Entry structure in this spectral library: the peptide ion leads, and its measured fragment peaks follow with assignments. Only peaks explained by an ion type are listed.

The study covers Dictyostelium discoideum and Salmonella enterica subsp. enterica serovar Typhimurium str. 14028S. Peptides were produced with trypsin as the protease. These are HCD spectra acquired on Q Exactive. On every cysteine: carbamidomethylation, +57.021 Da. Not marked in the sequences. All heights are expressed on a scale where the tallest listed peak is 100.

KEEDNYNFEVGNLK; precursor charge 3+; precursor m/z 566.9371
102.055	14	E immonium
120.080	80	F immonium
129.102	41	y1-H2O
130.086	10	y1-NH3
136.075	100	Y immonium
147.112	21	y1
172.072	4	int(GN)
200.139	3	int(NL-CO)
201.123	5	int(EV-CO)
211.107	6	int(EV-H2O)
228.133	13	int(NL)
229.116	5	int(EV)
230.077	4	int(DN)
240.133	12	b2-H2O
260.194	14	y2
271.138	14	int(VGN)
277.118	4	int(FE)
278.112	4	int(NY)
356.227	10	y3-H2O
387.184	6	b3
431.259	42	y4
502.212	5	b4
530.328	52	y5
533.273	5	y9-H2O++
599.227	20	b5-NH3
616.256	23	b5
641.356	13	y6-H2O
659.367	31	y6
762.287	4	b6-NH3
779.320	13	b6
806.432	20	y7
876.337	5	b7-NH3
893.347	11	b7
903.434	4	y8-NH3
920.465	5	y8
1152.426	3	b9-NH3
Conf.: near certain

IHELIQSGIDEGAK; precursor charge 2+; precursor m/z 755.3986
110.071	24	H immonium
129.102	10	y1-H2O
130.086	7	y1-NH3
147.113	11	y1
171.112	2	int(GI)
215.138	10	int(EL-CO)
218.150	3	y2
223.154	19	a2
242.150	3	int(IQ)
243.133	6	int(EL)
249.098	4	int(HE-H2O)
251.149	100	b2
267.108	14	int(HE)
275.170	14	y3
302.099	1	int(DEG)
362.182	9	b3-H2O
380.191	80	b3
386.202	7	y4-H2O
404.213	24	y4
465.280	6	a4
493.275	35	b4
501.229	3	y5-H2O
519.240	15	y5
578.364	4	a5
606.360	18	b5
632.323	3	y6
689.343	15	y7
698.854	49	y13++
734.414	5	b6
746.387	3	p-H2O++
746.887	3	p-NH3++
776.375	26	y8
886.415	7	y9-H2O
887.408	24	y9-NH3
904.430	22	y9
991.550	2	b9
1017.518	34	y10
1106.570	4	b10
1130.602	39	y11
1241.631	7	y12-H2O
1259.644	59	y12
Conf.: near certain

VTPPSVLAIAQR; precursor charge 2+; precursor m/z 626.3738
173.128	5	a2
175.119	7	y1
183.112	2	b2-H2O
185.091	3	int(PS)
187.107	4	int(SV)
195.112	2	int(PP)
201.123	6	b2
266.148	2	int(PSV-H2O)
270.180	4	a3
282.144	2	int(PPS)
284.159	2	int(PSV)
296.159	2	int(TPP)
374.211	3	y3
381.211	3	int(PPSV)
477.789	14	y9++
487.298	4	y4
526.315	100	y10++
558.334	9	y5
671.417	9	y6
770.488	3	y7
857.519	7	y8
954.569	16	y9
1051.624	7	y10
Conf.: near certain